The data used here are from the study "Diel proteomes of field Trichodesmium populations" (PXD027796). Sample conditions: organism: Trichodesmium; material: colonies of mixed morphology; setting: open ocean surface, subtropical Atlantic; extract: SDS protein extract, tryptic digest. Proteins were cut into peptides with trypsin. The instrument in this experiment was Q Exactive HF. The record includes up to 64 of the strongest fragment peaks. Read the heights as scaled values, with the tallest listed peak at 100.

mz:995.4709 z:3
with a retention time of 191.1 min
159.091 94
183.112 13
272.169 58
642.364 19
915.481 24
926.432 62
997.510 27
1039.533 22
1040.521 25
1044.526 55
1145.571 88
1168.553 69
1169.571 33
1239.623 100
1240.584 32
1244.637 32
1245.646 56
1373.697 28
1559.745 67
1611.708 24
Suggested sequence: YRAEYTAAIEAWGEEVTEC(cam)LNQKPR
Estimated probability: 0.90
Alternative assignments: -
Theoretical neutral mass: 2983.4134 Da
Intensity explained: 77%
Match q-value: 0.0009
Annotation: y2 272.169; y5 642.364; y7 915.481; y8 1044.526; y9 1145.571; y10 1244.637; y11 1373.697; y13 1559.745; b8 926.432; b9 1039.533; b10 1168.553; b11 1239.623; immonium W 159.091